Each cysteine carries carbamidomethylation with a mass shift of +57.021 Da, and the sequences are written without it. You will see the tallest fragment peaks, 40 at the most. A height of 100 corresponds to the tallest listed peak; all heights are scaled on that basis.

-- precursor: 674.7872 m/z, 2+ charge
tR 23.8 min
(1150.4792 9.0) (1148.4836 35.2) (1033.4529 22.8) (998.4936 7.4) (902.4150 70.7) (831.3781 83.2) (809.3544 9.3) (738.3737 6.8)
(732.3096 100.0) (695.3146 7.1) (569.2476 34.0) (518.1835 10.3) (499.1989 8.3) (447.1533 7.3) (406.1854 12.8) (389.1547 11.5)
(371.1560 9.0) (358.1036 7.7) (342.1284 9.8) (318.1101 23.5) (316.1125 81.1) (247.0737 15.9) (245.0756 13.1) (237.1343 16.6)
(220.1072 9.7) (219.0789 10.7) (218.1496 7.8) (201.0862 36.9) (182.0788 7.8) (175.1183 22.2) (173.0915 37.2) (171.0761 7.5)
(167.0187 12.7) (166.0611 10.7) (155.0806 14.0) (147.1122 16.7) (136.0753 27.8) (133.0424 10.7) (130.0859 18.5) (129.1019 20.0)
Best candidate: AEDMAVYYCAR
Posterior probability: 99%
Modifications: only the fixed ones; Calculated mass: 1347.5588 Da; Precursor error: +0.8 ppm; Share of listed intensity explained: 74%; Cleavages seen: 8 of 10; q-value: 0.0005; Protein match: Immunoglobulin heavy variable 3-64 (IGHV3-64, A0A075B6Q5); Residues: 108-118; Species: Homo sapiens; Measured neutral mass: 1347.560 Da; Residues the ladder does not order: A1-E2, C9-A10
Identified fragments:
  133.0424 immonium C(cam)
  136.0753 immonium Y
  173.0915 a2
  175.1183 y1
  201.0862 b2
  219.0789 internal-DM-CO
  245.0756 internal-ED
  247.0737 internal-DM
  316.1125 b3
  318.1101 internal-DMA
  389.1547 y3-NH3
  406.1854 y3
  447.1533 b4
  569.2476 y4
  732.3096 y5
  831.3781 y6
  902.4150 y7
  1033.4529 y8
  1148.4836 y9

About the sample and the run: In terms of species, the sample is from Homo sapiens. Experimental condition: material: cord blood serum; clinical group: HLA-conferred type 1 diabetes risk; time: birth. The proteins were cleaved with trypsin. Instrument: Q Exactive HF, HCD.